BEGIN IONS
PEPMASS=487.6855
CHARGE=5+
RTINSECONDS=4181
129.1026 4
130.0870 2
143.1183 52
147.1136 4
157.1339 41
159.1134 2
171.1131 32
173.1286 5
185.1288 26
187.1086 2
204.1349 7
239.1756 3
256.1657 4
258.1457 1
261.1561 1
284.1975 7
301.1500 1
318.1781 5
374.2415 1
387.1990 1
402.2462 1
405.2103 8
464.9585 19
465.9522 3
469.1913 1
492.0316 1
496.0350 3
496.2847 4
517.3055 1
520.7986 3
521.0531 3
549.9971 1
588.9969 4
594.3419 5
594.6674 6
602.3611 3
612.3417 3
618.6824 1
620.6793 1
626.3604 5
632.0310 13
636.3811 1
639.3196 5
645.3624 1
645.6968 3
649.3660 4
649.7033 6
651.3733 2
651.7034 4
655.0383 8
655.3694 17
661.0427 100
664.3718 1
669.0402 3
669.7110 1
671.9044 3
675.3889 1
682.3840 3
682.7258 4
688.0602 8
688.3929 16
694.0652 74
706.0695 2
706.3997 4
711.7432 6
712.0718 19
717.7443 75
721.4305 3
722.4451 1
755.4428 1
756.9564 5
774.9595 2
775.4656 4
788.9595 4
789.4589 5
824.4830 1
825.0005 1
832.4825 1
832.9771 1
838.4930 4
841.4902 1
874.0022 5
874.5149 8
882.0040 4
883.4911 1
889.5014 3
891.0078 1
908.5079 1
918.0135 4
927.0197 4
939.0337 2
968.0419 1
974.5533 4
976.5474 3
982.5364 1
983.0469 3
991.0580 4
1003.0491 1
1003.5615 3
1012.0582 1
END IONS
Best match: VALAVSLNLRTFLRLQPHSNGK [near certain]
Formula: C109H184N34O29
Theoretical neutral mass: 2433.3968 Da
Backbone bonds with an ion: 11 of 21
Measured neutral mass: 2433.391 Da
Annotation: y1+ (147.1136); y2+ (204.1349); y3+ (318.1781); y4+ (405.2103); y6+ (639.3196); y15++ (891.0078); y15+++ (594.3419); y16+++ (632.0310); y17++ (991.0580); y17+++ (661.0427); y18+++ (694.0652); y19+++ (717.7443); y20+++ (755.4428); b2+ (171.1131); b3+ (284.1975); y1-H2O+ (129.1026); y1-NH3+ (130.0870); y2-NH3+ (187.1086); y3-NH3+ (301.1500); y4-H2O+ (387.1990); y15-H2O++ (882.0040); y16-NH3++ (939.0337); a2+ (143.1183); AL-CO internal (157.1339); AL internal (185.1288); ALA internal (256.1657); AVS internal (258.1457)

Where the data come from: The sample was sourced from Homo sapiens. The proteins had been digested by trypsin. Fragmented using HCD.